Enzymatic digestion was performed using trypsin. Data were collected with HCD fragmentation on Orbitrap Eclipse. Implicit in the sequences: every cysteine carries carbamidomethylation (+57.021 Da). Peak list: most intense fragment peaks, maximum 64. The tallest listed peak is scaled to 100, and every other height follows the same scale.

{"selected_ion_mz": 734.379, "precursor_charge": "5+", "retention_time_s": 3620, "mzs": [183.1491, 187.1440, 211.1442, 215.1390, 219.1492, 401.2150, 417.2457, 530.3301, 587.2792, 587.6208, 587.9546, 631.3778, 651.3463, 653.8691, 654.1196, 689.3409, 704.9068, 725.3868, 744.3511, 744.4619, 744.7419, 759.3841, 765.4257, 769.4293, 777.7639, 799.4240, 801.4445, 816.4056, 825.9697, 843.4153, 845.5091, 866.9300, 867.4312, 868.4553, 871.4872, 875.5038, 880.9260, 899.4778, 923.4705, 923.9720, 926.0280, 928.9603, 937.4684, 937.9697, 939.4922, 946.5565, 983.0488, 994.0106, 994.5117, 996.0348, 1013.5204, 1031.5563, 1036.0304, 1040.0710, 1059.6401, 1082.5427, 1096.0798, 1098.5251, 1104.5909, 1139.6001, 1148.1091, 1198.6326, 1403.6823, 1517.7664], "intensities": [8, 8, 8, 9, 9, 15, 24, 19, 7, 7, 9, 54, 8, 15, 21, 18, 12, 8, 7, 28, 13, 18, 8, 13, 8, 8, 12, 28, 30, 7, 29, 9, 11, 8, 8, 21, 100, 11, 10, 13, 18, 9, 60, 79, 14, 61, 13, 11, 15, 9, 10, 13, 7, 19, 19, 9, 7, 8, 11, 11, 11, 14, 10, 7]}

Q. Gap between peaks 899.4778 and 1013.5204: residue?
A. That is a gap of 114.0426, so it matches asparagine (N) (residue mass 114.0429).

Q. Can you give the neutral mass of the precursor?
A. 3666.859 Da, i.e. (m/z − 1.00728) × 5.

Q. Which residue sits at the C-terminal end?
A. That is arginine (R).

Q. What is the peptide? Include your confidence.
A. AVYAHFPINCVTSENNTVIEIRNFLGEKYIR (confident, 99%)

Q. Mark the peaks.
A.
825.9697,y13²⁺
875.5038,y14²⁺
1040.0710,y17²⁺
926.0280,y15²⁺
689.3409,b6
1198.6326,y20²⁺
769.4293,y12²⁺
1031.5563,y17-NH3²⁺
983.0488,y16²⁺
704.9068,y11²⁺
1148.1091,y19²⁺
899.4778,b8
1104.5909,y18²⁺
1013.5204,b9
871.4872,a8
799.4240,y20³⁺
765.4257,y6
1096.0798,y18-NH3²⁺
587.2792,b10²⁺

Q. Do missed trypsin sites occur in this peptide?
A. Cleavage was missed after R22 and K28, for a total of 2.

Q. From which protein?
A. Large ribosomal subunit protein uL6 (RpL9, P50882), residues 92 to 122.

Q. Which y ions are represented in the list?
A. y6, y11, y12, y13, y14, y15, y16, y17, y18, y19 and y20.

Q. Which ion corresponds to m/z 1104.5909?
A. mz=1104.5909; ion=y18²⁺; description=the last 18 residues (ENNTVIEIRNFLGEKYIR), charge 2+